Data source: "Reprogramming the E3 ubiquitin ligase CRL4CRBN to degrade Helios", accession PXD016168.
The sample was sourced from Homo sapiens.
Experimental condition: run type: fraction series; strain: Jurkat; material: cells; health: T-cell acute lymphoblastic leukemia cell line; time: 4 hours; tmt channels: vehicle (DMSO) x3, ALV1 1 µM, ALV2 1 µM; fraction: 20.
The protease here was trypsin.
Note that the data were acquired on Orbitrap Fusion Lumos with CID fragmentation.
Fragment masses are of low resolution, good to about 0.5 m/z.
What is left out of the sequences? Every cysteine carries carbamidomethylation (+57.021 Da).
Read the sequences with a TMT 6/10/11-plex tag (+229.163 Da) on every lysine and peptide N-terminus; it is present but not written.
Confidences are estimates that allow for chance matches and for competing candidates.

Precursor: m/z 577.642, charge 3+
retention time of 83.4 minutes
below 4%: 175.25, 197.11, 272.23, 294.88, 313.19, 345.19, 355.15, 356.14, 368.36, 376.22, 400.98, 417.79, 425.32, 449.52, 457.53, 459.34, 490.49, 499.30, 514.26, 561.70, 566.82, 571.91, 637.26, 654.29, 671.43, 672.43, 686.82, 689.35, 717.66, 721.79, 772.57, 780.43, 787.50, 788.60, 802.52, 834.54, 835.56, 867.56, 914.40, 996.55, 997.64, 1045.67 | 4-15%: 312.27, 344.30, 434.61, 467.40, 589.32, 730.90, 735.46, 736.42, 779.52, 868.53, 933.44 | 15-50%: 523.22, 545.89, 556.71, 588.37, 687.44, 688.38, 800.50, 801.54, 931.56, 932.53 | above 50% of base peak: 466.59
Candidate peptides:
* NDEVLPVM[Oxidation]YIHR (99%)
Modified residues: oxidation on M8
Molecular formula: C74[13C]4H124N19[15N]O22S
Theoretical neutral mass: 1729.9024 Da
Backbone bonds with an ion: 8 of 11
Observed mass: 1729.904 Da
Order taken from the database: E3-V4, M8-Y9, H11-R12
Matched peaks:
m/z 466.59: y7 2+
m/z 800.50: b5
m/z 687.44: b4
m/z 688.38: b4 iso1
m/z 931.56: y7
m/z 523.22: y8 2+
m/z 588.37: y4 or b3
m/z 735.46: y5
m/z 344.30: b1
m/z 312.27: y2
m/z 425.32: y3
m/z 834.54: y6
m/z 449.52: b6 2+
m/z 368.36: y5 2+
m/z 459.34: b2